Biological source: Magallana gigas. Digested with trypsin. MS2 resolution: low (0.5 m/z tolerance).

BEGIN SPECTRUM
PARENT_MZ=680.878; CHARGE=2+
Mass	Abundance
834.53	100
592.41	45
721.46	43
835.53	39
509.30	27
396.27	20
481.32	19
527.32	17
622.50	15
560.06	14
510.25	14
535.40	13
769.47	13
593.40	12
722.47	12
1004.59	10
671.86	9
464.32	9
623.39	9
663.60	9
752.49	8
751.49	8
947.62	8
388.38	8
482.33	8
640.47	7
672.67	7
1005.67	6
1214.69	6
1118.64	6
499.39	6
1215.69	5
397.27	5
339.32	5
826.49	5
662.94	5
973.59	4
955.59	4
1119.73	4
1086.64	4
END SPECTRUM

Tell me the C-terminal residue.
That is lysine (K).

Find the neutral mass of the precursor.
Taking the proton mass 1.00728 off the m/z and then multiplying by 2 gives 1359.741 Da.

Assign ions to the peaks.
388.38 is y3 +LQK | 535.40 is y4 +F | 592.41 is y5 +G | 721.46 is y6 +E | 834.53 is y7 +L | 947.62 is y8 +I | 1004.59 is y9 +G | 1118.64 is y10 +N | 560.06 is y10^2 | 527.32 is b5 | 640.47 is b6 +L | 769.47 is b7 +E | 826.49 is b8 +G | 973.59 is b9 +F | 1086.64 is b10 +L | 339.32 is b3-18 | 396.27 is b4-18 | 509.30 is b5-18 | 622.50 is b6-18 | 751.49 is b7-18 | 752.49 is b7-17 | 955.59 is b9-18 | 499.39 is a5 | 671.86 is precursor-18^2 | 593.40 is y5 isotope | 722.47 is y6 isotope | 835.53 is y7 isotope | 1005.67 is y9 isotope | 1119.73 is y10 isotope

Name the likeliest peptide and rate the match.
ELNGILEGFLQK, 0.99

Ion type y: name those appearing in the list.
y3, y4, y5, y6, y7, y8, y9 and y10.

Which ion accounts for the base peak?
The signal at m/z 834.53 corresponds to y7, namely the last 7 residues (LEGFLQK), charge 1+.

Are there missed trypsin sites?
No missed sites.